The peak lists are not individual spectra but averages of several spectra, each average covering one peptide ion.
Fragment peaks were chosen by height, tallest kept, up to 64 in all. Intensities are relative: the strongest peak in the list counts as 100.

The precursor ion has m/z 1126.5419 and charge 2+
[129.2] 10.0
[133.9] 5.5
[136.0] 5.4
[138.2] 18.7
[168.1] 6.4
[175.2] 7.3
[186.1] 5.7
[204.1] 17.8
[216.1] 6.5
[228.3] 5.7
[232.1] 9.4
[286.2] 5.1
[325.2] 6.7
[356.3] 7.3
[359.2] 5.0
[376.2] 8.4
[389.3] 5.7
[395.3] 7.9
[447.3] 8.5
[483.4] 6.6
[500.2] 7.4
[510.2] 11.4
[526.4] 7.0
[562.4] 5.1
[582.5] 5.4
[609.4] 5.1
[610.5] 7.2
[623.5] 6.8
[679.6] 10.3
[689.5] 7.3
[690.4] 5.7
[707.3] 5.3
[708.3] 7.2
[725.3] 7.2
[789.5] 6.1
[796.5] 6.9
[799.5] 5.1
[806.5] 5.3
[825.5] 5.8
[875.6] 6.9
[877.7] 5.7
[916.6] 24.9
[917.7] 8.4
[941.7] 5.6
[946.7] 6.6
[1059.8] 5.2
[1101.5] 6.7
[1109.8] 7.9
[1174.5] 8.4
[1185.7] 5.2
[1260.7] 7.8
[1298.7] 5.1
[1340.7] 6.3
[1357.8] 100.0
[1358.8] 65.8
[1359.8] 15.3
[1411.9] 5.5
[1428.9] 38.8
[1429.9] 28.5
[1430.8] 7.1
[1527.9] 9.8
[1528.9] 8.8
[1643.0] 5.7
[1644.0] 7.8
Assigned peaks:
m/z 175.2: y1+ +R
m/z 389.3: y3+ +LT
m/z 526.4: y4+ +H
m/z 689.5: y5+ +Y
m/z 875.6: y7+ +SV
m/z 946.7: y8+ +A
m/z 1059.8: y9+ +L
m/z 1260.7: y12+ +GGS
m/z 1357.8: y13+ +P
m/z 679.6: y13++
m/z 1428.9: y14+ +A
m/z 1527.9: y15+ +V
m/z 1643.0: y16+ +D
m/z 216.1: b2+ +SQ
m/z 376.2: b3+ +C[Carbamidomethyl]
m/z 447.3: b4+ +A
m/z 610.5: b5+ +Y
m/z 725.3: b6+ +D
m/z 1185.7: y11-H2O+
m/z 1340.7: y13-NH3+
m/z 359.2: b3-NH3+
m/z 707.3: b6-H2O+
m/z 708.3: b6-NH3+
m/z 806.5: b7-H2O+
m/z 582.5: a5+
m/z 796.5: a7+
m/z 136.0: imm. Y
m/z 1358.8: y13+ iso1
m/z 1429.9: y14+ iso1
m/z 1528.9: y15+ iso1
First choice: SQC[Carbamidomethyl]AYDVAPGGSLASVYHLTR
Conf.: 99%
Not ruled out: none
PTMs: carbamidomethylation on C3
Theoretical neutral mass: 2251.0692 Da
Share of listed intensity explained: 60%
Backbone bonds with an ion: 15 of 20
Taxon: Zea mays

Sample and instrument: This sample is of Zea mays origin. Fragmented using HCD. Fragment m/z values are accurate only to about 0.5.